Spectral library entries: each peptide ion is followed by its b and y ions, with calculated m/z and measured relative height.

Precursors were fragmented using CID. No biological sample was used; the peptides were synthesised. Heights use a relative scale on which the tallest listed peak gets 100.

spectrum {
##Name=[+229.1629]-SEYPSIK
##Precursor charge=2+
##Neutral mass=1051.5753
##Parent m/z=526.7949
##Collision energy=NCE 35
mz,Height,Annotation
260.197,19,y2
317.202,7,b1
347.229,10,y3
368.697,1,y6^2+
444.282,38,y4
446.245,70,b2
607.345,46,y5
609.308,100,b3
706.361,6,b4
736.388,1,y6
793.393,97,b5
906.477,98,b6
}

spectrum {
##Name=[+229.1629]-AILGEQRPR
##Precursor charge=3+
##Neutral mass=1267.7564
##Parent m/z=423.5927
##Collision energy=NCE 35
mz,Height,Annotation
175.119,7,y1
214.640,1,y3^2+
272.172,16,y2
278.669,100,y4^2+
301.207,4,b1
343.191,2,y5^2+
371.701,1,y6^2+
428.273,1,y3
484.785,4,y8^2+
499.303,9,b7^2+
527.375,14,b3
547.830,7,b8^2+
556.331,21,y4
584.397,12,b4
685.374,5,y5
713.440,35,b5
742.395,1,y6
841.498,1,b6
}

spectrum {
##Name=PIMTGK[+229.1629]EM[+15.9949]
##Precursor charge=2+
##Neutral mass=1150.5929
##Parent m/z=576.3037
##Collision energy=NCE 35
mz,Height,Annotation
166.053,14,y1
211.144,29,b2
295.096,14,y2
342.185,24,b3
405.715,10,y5^2+
429.259,29,b6^2+
443.232,14,b4
471.235,81,y6^2+
493.781,81,b7^2+
500.254,5,b5
527.777,10,y7^2+
652.354,10,y3
709.375,48,y4
810.423,71,y5
857.512,100,b6
941.463,62,y6
986.554,95,b7
}

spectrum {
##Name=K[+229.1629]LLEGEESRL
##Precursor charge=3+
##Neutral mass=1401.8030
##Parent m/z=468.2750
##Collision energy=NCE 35
mz,Height,Annotation
288.203,6,y2
292.720,11,b3^2+
317.164,2,y5^2+
345.674,11,y6^2+
357.242,27,b4^2+
375.235,18,y3
385.752,19,b5^2+
410.196,27,y7^2+
450.274,39,b6^2+
471.349,10,b2
504.278,26,y4
514.795,26,b7^2+
558.311,10,b8^2+
584.433,26,b3
633.320,10,y5
636.361,100,b9^2+
690.342,35,y6
713.476,10,b4
770.497,2,b5
819.384,10,y7
}

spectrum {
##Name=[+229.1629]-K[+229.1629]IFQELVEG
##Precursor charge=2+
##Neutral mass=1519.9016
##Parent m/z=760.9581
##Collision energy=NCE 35
mz,Height,Annotation
488.323,5,b4^2+
552.845,21,b5^2+
587.428,3,b1
609.387,44,b6^2+
658.921,100,b7^2+
700.512,2,b2
723.442,76,b8^2+
847.581,2,b3
975.639,2,b4
1104.682,2,b5
1217.766,2,b6
1316.834,1,b7
}

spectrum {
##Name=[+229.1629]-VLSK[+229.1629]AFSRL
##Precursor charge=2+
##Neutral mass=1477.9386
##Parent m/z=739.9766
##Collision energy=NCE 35
mz,Height,Annotation
288.203,1,y2
329.239,20,b1
375.235,2,y3
442.323,11,b2
443.810,5,b4^2+
479.328,7,b5^2+
519.319,4,y7^2+
522.303,5,y4
529.355,4,b3
552.863,12,b6^2+
575.861,7,y8^2+
593.341,10,y5
596.379,11,b7^2+
674.429,100,b8^2+
886.613,6,b4
950.598,6,y6
957.650,6,b5
1037.630,20,y7
1104.718,6,b6
1150.715,29,y8
1191.750,5,b7
}

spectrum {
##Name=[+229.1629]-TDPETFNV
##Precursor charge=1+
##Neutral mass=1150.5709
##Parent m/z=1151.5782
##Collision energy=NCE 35
mz,Height,Annotation
331.218,2,b1
446.245,100,b2
672.340,21,b4
706.341,16,y6
773.388,15,b5
821.368,2,y7
920.456,31,b6
1034.499,49,b7
}

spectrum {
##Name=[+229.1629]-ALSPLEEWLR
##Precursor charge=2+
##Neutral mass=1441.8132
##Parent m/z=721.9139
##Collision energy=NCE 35
mz,Height,Annotation
288.203,2,y2
301.207,34,b1
414.291,37,b2
471.756,3,y7^2+
474.282,51,y3
501.323,52,b3
598.376,1,b4
603.325,62,y4
711.460,22,b5
732.367,4,y5
840.503,64,b6
845.452,3,y6
942.504,74,y7
969.545,100,b7
1029.536,64,y8
1142.620,55,y9
1155.625,29,b8
1268.709,27,b9
}

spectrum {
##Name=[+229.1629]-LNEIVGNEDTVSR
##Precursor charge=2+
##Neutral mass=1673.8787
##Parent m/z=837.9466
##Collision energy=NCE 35
mz,Height,Annotation
262.151,2,y2
343.254,18,b1
361.219,3,y3
457.297,18,b2
462.267,100,y4
577.294,25,y5
586.340,76,b3
699.424,74,b4
706.337,6,y6
798.492,72,b5
820.380,19,y7
855.514,11,b6
877.401,59,y8
969.557,14,b7
976.469,57,y9
1089.553,44,y10
1098.599,26,b8
1213.626,97,b9
1218.596,15,y11
1314.674,11,b10
1332.639,46,y12
1413.742,9,b11
1500.774,12,b12
}

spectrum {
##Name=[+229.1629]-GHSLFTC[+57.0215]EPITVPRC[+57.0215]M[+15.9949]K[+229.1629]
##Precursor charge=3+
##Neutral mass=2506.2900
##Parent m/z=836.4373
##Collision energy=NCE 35
mz,Height,Annotation
624.367,20,b4
673.878,100,y9^2+
686.350,40,b10^2+
771.435,40,b5
786.408,80,b12^2+
818.415,40,y11^2+
1042.531,40,y15^2+
1161.556,80,b8
}